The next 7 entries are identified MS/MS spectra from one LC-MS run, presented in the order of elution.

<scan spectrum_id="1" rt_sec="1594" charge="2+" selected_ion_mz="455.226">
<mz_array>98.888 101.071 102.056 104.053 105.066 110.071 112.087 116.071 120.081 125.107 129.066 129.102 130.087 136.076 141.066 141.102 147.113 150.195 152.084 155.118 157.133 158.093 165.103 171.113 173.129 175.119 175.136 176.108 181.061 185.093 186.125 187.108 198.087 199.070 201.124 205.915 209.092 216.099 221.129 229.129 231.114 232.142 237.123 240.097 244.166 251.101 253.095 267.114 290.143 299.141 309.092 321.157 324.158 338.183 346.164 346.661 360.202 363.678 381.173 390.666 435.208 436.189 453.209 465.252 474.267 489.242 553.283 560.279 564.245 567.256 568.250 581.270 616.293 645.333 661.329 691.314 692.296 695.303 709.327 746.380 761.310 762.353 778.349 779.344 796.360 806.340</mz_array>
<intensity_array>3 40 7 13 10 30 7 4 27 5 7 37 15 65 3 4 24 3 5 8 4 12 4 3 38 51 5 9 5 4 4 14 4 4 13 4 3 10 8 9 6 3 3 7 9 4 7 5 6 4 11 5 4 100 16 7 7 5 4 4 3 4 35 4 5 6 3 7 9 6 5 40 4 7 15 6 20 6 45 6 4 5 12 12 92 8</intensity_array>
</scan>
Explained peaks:
- 175.119: y1 +R
- 338.183: y2 +Y
- 453.209: y3 +D
- 581.270: y4 +Q
- 709.327: y5 +Q
- 796.360: y6 +S
- 201.124: b2 +LS
- 158.093: y1-NH3
- 321.157: y2-NH3
- 564.245: y4-NH3
- 691.314: y5-H2O
- 692.296: y5-NH3
- 346.164: y5-H2O^2
- 778.349: y6-H2O
- 173.129: a2
- 198.087: internal SQ-H2O
- 216.099: internal SQ
- 101.071: imm(Q)
- 112.087: imm(R-NH3)
- 136.076: imm(Y)
Best candidate: LSQQDYR, very high, 99%
PTMs: none
Elemental formula: C38H60N12O14
Explained intensity: 56%
Bond coverage: 6 of 6

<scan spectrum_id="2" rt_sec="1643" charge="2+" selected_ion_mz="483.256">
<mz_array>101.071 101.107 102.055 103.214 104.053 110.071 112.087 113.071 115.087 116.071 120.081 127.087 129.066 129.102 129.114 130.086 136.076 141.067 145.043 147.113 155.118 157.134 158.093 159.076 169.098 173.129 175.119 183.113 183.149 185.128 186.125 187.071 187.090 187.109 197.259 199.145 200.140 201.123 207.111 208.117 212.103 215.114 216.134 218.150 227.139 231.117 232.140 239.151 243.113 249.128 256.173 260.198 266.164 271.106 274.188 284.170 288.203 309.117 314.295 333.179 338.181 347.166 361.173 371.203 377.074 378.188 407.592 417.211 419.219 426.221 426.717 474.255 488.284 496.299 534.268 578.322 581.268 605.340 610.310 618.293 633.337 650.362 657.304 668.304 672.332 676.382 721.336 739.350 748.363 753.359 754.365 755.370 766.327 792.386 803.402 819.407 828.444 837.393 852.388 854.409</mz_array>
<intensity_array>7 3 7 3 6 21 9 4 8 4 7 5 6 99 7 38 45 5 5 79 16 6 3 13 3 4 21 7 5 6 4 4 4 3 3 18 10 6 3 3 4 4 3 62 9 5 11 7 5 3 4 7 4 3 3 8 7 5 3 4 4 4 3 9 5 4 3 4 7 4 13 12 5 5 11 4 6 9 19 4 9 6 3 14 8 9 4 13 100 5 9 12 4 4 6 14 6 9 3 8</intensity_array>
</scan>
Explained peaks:
- 147.113: y1 +K
- 218.150: y2 +A
- 333.179: y3 +D
- 371.203: b3 +VRD
- 534.268: b4 +Y
- 633.337: b5 +V
- 748.363: b6 +D
- 819.407: b7 +A
- 129.102: y1-H2O
- 130.086: y1-NH3
- 200.140: y2-H2O
- 201.123: y2-NH3
- 239.151: b2-NH3
- 605.340: a5
- 474.255: p-H2O^2
- 101.107: imm(K)
- 112.087: imm(R-NH3)
- 129.114: imm(R)
- 136.076: imm(Y)
Best candidate: VRDYVDAK, very high, 99%
PTMs: none
Elemental formula: C42H68N12O14
Explained intensity: 51%
Bond coverage: 5 of 7

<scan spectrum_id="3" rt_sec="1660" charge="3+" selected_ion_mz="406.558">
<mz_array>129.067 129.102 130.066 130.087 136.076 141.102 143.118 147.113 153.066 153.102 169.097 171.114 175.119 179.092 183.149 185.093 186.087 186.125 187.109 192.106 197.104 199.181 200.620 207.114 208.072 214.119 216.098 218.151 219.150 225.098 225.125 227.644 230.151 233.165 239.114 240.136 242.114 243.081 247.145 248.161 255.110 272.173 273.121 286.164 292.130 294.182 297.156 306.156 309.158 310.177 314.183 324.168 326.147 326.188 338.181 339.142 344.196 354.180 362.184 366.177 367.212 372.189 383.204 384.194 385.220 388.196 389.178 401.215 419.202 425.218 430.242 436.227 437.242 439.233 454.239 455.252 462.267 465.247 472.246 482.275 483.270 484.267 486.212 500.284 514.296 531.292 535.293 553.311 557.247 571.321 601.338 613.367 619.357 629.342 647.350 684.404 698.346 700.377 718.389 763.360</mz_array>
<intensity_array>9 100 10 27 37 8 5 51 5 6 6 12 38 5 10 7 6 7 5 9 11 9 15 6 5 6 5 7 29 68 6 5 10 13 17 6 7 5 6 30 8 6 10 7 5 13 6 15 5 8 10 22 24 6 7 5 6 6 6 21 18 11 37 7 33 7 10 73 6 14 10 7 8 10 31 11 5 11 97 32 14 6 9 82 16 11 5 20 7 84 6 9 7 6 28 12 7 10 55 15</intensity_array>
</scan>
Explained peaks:
- 147.113: y1 +K
- 248.161: y2 +T
- 385.220: y3 +H
- 571.321: y5 +VS
- 286.164: y5^2
- 718.389: y6 +F
- 186.125: b2 +KG
- 314.183: b4 +AG
- 401.215: b5 +S
- 500.284: b6 +V
- 647.350: b7 +F
- 129.102: y1-H2O
- 130.087: y1-NH3
- 230.151: y2-H2O
- 367.212: y3-H2O
- 454.239: y4-H2O
- 553.311: y5-H2O
- 700.377: y6-H2O
- 169.097: b2-NH3
- 240.136: b3-NH3
- 297.156: b4-NH3
- 383.204: b5-H2O
- 192.106: b5-H2O^2
- 482.275: b6-H2O
- 629.342: b7-H2O
- 619.357: a7
- 129.067: internal GA
- 186.087: internal GAG
- 187.109: internal SV
- 197.104: internal SH-CO
- 216.098: internal AGS
- 219.150: internal VF-CO
- 225.098: internal SH
- 239.114: internal HT
- 247.145: internal VF
- 273.121: internal GAGS
- 306.156: internal VSH-H2O
- 324.168: internal VSH
- 326.147: internal SHT
- 425.218: internal VSHT
Best candidate: KGAGSVFVSHTK, very high, 99%
PTMs: none
Elemental formula: C54H88N16O16
Explained intensity: 61%
Bond coverage: 8 of 11

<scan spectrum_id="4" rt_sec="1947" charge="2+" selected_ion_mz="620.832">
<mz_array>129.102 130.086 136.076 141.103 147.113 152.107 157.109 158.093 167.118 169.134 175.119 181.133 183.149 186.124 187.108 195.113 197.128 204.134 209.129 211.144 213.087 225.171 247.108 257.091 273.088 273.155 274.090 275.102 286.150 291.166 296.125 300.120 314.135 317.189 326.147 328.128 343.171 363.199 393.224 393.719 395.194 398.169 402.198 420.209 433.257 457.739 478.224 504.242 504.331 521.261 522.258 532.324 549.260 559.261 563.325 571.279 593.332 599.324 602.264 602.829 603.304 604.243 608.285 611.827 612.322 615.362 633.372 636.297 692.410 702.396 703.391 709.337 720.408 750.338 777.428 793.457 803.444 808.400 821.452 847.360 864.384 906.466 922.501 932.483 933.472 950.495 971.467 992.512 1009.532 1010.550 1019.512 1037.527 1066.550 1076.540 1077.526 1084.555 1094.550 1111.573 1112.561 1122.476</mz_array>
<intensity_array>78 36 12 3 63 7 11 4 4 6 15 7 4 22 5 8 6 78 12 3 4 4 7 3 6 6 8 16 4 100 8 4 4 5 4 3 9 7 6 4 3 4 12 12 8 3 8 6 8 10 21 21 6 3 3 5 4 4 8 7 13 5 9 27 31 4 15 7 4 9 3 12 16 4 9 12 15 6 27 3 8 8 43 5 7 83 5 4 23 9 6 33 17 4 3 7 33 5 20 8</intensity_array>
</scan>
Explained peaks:
- 147.113: y1 +K
- 204.134: y2 +G
- 291.166: y3 +S
- 420.209: y4 +E
- 521.261: y5 +T
- 608.285: y6 +S
- 709.337: y7 +T
- 808.400: y8 +V
- 971.467: y9 +Y
- 1084.555: y10 +L
- 433.257: b3 +RLY
- 532.324: b4 +V
- 633.372: b5 +T
- 317.189: b5^2
- 720.408: b6 +S
- 821.452: b7 +T
- 950.495: b8 +E
- 1037.527: b9 +S
- 1094.550: b10 +G
- 129.102: y1-H2O
- 130.086: y1-NH3
- 186.124: y2-H2O
- 187.108: y2-NH3
- 273.155: y3-H2O
- 402.198: y4-H2O
- 1066.550: y10-H2O
- 615.362: b5-H2O
- 702.396: b6-H2O
- 803.444: b7-H2O
- 932.483: b8-H2O
- 933.472: b8-NH3
- 1019.512: b9-H2O
- 1076.540: b10-H2O
- 1077.526: b10-NH3
- 504.331: a4
- 692.410: a6
- 793.457: a7
- 922.501: a8
- 1009.532: a9
- 611.827: p-H2O^2
- 612.322: p-NH3^2
- 136.076: imm(Y)
Best candidate: RLYVTSTESGK, very high, 99%
PTMs: none
Elemental formula: C53H89N15O19
Explained intensity: 71%
Bond coverage: 10 of 10

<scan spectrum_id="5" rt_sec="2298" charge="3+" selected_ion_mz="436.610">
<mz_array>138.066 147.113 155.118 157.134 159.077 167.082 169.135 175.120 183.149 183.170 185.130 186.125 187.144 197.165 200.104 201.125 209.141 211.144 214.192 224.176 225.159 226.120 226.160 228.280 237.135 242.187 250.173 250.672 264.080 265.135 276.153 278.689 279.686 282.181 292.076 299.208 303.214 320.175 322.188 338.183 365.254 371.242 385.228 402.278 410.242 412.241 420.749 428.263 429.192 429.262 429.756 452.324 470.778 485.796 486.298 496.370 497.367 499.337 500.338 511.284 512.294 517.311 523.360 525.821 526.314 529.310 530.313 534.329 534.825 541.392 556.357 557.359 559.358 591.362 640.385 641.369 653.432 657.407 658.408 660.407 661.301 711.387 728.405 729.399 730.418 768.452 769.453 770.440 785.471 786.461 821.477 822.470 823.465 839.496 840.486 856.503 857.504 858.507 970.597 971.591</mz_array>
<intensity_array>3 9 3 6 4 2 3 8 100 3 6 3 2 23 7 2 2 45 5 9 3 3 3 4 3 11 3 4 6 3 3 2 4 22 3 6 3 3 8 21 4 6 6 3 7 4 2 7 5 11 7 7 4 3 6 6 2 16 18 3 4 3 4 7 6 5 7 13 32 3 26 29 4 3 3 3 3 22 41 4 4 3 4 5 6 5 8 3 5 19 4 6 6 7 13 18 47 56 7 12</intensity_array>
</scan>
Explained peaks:
- 147.113: y1 +K
- 303.214: y2 +R
- 499.337: y4 +PV
- 250.173: y4^2
- 556.357: y5 +G
- 657.407: y6 +T
- 785.471: y7 +Q
- 856.503: y8 +A
- 242.187: b2 +KI
- 452.324: b4 +PI
- 523.360: b5 +A
- 640.385: y6-NH3
- 224.176: b2-H2O
- 225.159: b2-NH3
- 214.192: a2
Best candidate: KIPIAQTGPVRK, very high, 99%
PTMs: none
Elemental formula: C59H106N18O15
Explained intensity: 15%
Bond coverage: 8 of 11

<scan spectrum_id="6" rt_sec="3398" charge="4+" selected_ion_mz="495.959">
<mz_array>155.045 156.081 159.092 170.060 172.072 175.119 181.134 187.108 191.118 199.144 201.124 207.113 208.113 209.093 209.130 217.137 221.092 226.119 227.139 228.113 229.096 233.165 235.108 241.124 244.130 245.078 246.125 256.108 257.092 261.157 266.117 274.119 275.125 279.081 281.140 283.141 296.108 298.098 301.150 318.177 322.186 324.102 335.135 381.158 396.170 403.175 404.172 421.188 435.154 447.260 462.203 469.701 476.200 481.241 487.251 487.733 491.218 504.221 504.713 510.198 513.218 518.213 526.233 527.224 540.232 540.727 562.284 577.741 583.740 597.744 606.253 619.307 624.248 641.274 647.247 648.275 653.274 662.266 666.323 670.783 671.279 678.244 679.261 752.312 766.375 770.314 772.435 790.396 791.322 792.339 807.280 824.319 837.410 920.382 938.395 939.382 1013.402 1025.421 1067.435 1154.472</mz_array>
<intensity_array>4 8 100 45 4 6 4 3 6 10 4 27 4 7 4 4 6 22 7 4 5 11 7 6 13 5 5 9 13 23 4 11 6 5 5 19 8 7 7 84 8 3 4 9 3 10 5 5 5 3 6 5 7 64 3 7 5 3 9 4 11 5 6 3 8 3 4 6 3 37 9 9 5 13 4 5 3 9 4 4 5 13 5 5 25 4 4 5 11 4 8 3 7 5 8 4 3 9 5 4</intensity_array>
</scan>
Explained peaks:
- 261.157: y2 +NK
- 318.177: y3 +G
- 481.241: y4 +Y
- 241.124: y4^2
- 641.274: y5 +C(+57.02)
- 770.314: y6 +E
- 1013.402: y9 +GAD
- 274.119: b2 +WS
- 421.188: b3 +F
- 513.218: b8^2
- 606.253: b10^2 +AD
- 670.783: b11^2 +E
- 244.130: y2-NH3
- 301.150: y3-NH3
- 624.248: y5-NH3
- 752.312: y6-H2O
- 256.108: b2-H2O
- 403.175: b3-H2O
- 504.221: b8-H2O^2
- 246.125: a2
- 172.072: internal GN
- 207.113: internal SF-CO
- 221.092: internal YG
- 235.108: internal SF
- 245.078: internal DE
- 275.125: internal HH
- 296.108: internal C(+57.02)Y-CO
- 298.098: internal C(+57.02)H
- 324.102: internal C(+57.02)Y
- 335.135: internal YGN
- 435.154: internal C(+57.02)HH
- 159.092: imm(W)
- 671.279: b11^2 iso1
Best candidate: WSFIC(+57.02)HHGADEC(+57.02)YGNK, very high, 99%
PTMs: carbamidomethylation on C5 and carbamidomethylation on C12
Elemental formula: C86H117N25O26S2
Explained intensity: 49%
Bond coverage: 9 of 15

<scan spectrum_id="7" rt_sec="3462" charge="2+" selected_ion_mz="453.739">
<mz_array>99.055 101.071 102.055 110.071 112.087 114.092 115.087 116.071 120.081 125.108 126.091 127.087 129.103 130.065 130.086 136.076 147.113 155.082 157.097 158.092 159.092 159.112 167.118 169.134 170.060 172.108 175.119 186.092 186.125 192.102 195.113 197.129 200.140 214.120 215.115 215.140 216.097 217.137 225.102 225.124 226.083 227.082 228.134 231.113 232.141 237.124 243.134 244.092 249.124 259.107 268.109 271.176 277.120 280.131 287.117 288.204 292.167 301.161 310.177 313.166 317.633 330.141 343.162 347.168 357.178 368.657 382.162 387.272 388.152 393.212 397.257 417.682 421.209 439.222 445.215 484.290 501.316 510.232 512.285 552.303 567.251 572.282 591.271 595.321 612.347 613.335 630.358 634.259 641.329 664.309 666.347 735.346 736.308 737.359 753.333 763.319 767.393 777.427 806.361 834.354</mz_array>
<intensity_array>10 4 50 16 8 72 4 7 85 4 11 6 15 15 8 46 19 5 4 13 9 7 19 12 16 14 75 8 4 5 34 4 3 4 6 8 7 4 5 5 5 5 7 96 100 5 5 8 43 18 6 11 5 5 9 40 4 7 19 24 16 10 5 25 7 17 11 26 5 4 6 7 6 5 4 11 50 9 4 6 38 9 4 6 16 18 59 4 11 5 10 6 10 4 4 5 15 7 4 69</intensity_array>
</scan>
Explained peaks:
- 175.119: y1 +R
- 288.204: y2 +I
- 387.272: y3 +V
- 501.316: y4 +N
- 630.358: y5 +E
- 777.427: y6 +F
- 277.120: b2 +EF
- 158.092: y1-NH3
- 271.176: y2-NH3
- 484.290: y4-NH3
- 612.347: y5-H2O
- 613.335: y5-NH3
- 259.107: b2-H2O
- 388.152: b3-H2O
- 102.055: a1
- 249.124: a2
- 343.162: internal ENV
- 112.087: imm(R-NH3)
- 120.081: imm(F)
Best candidate: EFENVIR, very high, 99%
PTMs: none
Elemental formula: C40H63N11O13
Explained intensity: 34%
Bond coverage: 6 of 6

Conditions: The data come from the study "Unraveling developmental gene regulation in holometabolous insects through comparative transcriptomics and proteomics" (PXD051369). Species: Bombyx mori. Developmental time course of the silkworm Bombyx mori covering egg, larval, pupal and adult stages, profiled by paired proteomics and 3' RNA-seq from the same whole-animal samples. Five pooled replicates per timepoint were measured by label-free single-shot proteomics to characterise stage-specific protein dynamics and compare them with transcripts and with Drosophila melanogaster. The sample: material: whole animal; time: egg, freshly laid (white); stage: egg. Digestion was done with trypsin. Spectra were recorded on Orbitrap Exploris 480 using HCD fragmentation.